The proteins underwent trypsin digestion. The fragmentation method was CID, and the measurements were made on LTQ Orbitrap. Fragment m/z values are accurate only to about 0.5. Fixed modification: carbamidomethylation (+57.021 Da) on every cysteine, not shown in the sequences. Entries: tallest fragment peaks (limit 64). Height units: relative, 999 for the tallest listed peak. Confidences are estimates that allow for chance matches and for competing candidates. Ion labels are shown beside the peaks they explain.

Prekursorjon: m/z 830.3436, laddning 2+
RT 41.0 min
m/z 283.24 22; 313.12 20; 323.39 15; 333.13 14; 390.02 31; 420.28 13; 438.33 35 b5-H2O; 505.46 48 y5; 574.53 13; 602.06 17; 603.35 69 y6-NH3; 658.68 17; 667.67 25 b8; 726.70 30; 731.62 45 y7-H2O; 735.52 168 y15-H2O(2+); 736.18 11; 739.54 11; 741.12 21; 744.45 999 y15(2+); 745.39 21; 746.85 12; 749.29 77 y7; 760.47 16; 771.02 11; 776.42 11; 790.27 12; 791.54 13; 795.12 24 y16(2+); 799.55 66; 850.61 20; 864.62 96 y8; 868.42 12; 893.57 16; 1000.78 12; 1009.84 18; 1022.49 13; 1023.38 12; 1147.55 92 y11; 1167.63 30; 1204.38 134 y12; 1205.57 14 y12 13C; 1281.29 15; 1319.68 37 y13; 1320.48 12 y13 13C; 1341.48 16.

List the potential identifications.
ATPADGPGEDEDDGASR
Match confidence: 99%

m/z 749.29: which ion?
For m/z 749.29, the assignment is y7: the last 7 residues (EDDGASR), charge 1+.

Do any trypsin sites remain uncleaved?
Missed cleavages: none.

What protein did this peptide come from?
Sodium/calcium exchanger 1 (SLC8A2, E1B7D0), residues 380 to 396.

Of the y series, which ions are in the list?
y5, y7, y8, y11, y12, y13, y15 and y16.